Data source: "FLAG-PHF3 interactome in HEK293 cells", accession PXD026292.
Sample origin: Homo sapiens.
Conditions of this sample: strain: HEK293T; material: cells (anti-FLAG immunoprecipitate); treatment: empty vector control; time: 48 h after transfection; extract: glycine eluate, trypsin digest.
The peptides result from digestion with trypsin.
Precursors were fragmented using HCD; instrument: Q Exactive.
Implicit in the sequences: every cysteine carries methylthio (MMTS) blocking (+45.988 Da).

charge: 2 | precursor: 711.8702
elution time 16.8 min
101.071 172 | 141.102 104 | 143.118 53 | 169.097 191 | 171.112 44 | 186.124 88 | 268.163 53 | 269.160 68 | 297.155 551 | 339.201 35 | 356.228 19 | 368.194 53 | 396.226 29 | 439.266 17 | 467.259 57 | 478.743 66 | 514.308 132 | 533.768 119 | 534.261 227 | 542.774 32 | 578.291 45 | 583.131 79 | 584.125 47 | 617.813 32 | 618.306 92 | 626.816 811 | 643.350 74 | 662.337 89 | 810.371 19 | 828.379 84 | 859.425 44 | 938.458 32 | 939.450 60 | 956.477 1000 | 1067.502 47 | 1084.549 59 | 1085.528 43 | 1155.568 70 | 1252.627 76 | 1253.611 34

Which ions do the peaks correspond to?
514.308 is y5 | 643.350 is y6 +E | 859.425 is y8 +SE | 956.477 is y9 +P | 478.743 is y9^2 | 542.774 is y10^2 +Q | 1155.568 is y11 +A | 578.291 is y11^2 | 1252.627 is y12 +P | 626.816 is y12^2 | 662.337 is y13^2 +A | 171.112 is b2 +VA | 268.163 is b3 +P | 339.201 is b4 +A | 467.259 is b5 +Q | 938.458 is y9-H2O | 939.450 is y9-NH3 | 1067.502 is y10-NH3 | 533.768 is y10-H2O^2 | 534.261 is y10-NH3^2 | 617.813 is y12-H2O^2 | 618.306 is y12-NH3^2 | 143.118 is a2 | 439.266 is a5 | 141.102 is internal AP-CO | 169.097 is internal AP | 297.155 is internal PAQ | 368.194 is internal APAQ | 101.071 is Imm-Q

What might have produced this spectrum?
VAPAQPSEEGPGRK
Chance of being right: 99%
Alternative assignments: -

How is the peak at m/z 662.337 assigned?
That's y13^2 at m/z 662.337, in other words the last 13 residues (APAQPSEEGPGRK), charge 2+.

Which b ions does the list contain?
b2, b3, b4 and b5.

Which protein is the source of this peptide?
Eukaryotic translation initiation factor 4B (EIF4B, P23588), residues 512 to 525.

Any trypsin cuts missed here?
Missed sites: 1, after R13.